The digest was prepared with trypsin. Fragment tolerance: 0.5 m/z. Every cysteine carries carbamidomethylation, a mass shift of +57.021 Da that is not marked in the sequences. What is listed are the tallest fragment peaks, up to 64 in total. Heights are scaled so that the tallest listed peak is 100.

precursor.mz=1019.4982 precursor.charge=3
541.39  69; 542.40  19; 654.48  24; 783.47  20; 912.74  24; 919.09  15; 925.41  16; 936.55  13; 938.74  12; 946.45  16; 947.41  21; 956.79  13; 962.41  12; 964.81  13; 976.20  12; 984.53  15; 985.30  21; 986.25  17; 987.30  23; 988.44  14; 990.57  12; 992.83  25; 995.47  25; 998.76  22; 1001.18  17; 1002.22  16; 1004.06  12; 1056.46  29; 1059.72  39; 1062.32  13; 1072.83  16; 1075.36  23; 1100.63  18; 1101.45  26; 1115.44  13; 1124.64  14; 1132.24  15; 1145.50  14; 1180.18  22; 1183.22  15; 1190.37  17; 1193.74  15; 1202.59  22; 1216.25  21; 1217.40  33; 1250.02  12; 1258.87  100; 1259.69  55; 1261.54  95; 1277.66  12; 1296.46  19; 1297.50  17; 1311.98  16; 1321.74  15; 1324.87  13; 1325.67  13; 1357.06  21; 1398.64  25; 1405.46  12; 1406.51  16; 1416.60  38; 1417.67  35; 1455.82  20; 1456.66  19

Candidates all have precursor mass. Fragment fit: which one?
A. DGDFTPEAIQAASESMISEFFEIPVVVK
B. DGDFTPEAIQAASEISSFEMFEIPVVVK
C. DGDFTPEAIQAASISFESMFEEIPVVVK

The peptide is DGDFTPEAIQAASISFESMFEEIPVVVK (C).

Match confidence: 99%
Annotated peaks:
541.39 → y5
542.40 → y5 isotope
654.48 → y6
783.47 → y7
946.45 → b9
956.79 → y17^2+
990.57 → b19-H2O^2+
1056.46 → b10-H2O or y19^2+
1059.72 → y9
1145.50 → b11
1258.87 → b23^2+
1261.54 → y23^2+
1277.66 → y11
1311.98 → y24^2+
1406.51 → b26^2+ or y12
1416.60 → b14
1417.67 → b14 isotope
1455.82 → b27^2+